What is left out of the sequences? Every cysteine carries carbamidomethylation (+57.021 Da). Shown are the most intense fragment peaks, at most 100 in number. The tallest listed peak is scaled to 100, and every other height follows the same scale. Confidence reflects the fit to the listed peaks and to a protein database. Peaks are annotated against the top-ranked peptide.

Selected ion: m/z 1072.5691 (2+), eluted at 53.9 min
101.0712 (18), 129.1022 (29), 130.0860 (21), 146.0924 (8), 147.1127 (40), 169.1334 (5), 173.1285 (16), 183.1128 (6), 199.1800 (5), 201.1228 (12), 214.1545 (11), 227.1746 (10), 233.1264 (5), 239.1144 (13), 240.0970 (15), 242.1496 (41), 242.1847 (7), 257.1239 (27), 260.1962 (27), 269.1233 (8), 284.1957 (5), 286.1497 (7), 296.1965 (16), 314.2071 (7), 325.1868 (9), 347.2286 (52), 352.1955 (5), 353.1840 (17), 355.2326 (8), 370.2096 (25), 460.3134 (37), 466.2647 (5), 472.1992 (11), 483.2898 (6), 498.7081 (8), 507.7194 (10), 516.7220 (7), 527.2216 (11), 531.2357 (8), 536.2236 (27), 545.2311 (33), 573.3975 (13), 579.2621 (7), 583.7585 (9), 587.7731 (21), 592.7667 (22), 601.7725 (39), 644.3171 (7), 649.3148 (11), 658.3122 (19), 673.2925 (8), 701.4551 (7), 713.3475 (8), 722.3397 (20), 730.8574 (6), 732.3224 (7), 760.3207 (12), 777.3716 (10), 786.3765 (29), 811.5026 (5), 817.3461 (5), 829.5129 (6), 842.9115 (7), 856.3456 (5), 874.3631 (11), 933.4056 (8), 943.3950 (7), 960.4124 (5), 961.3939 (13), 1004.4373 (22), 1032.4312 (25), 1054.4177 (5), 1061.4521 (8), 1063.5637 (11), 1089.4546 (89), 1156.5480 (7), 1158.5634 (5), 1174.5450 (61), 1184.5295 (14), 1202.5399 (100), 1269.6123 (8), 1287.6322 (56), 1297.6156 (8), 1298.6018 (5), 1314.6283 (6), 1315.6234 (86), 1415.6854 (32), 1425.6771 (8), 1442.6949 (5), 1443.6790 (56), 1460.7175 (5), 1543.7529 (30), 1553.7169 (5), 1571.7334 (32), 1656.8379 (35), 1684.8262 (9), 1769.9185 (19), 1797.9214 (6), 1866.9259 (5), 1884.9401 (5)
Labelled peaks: y1 = 147.1127 | y2 = 260.1962 | y3 = 347.2286 | y4 = 460.3134 | y5 = 573.3975 | y6 = 701.4551 | y7 = 829.5129 | b2 = 286.1497 | b7 = 673.2925 | b8 = 760.3207 | b9 = 817.3461 | b10 = 874.3631 | b11 = 961.3939 | b12 = 1032.4312 | b12^2 = 516.7220 | b13 = 1089.4546 | b13^2 = 545.2311 | b14 = 1202.5399 | b14^2 = 601.7725 | b15 = 1315.6234 | b15^2 = 658.3122 | b16 = 1443.6790 | b16^2 = 722.3397 | b17 = 1571.7334 | b17^2 = 786.3765 | b18 = 1684.8262 | b18^2 = 842.9115 | b19 = 1797.9214 | b20 = 1884.9401 | y1-H2O = 129.1022 | y1-NH3 = 130.0860 | y2-H2O = 242.1847 | y7-H2O = 811.5026 | b2-NH3 = 269.1233 | b10-H2O = 856.3456 | b11-H2O = 943.3950 | b11-H2O^2 = 472.1992 | b12-H2O^2 = 507.7194 | b13-H2O^2 = 536.2236 | b14-H2O = 1184.5295 | b14-H2O^2 = 592.7667 | b15-H2O = 1297.6156 | b15-NH3 = 1298.6018 | b15-H2O^2 = 649.3148 | b16-H2O = 1425.6771 | b17-H2O = 1553.7169 | b17-H2O^2 = 777.3716 | b20-H2O = 1866.9259 | a8 = 732.3224 | a11 = 933.4056 | a12 = 1004.4373 | a14 = 1174.5450 | a15 = 1287.6322 | a16 = 1415.6854 | a17 = 1543.7529 | a18 = 1656.8379 | a19 = 1769.9185 | prec-H2O^2 = 1063.5637 | internal LS-CO = 173.1285 | internal LS-H2O = 183.1128 | internal LL-CO = 199.1800 | internal LS = 201.1228 | internal LQ-CO = 214.1545 | internal LL = 227.1746 | internal LQ = 242.1496 | internal QQ = 257.1239 | internal GLL = 284.1957 | internal ILS-H2O = 296.1965 | internal ILS = 314.2071 | internal LLQ = 355.2326 | internal LQQ = 370.2096 | internal LLQQ = 483.2898 | immonium Q = 101.0712
Interpretation: EREGSGGSGGSAGLLQQILSLK
Confidence in the match: 0.99
Chemical formula: C89H154N28O33; Calculated monoisotopic mass: 2143.1233 Da; Mass error: +0.2 ppm; Observed mass: 2143.124 Da

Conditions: The sample: run type: standard. Ions fragmented via HCD. These are synthetic peptides, not a digest.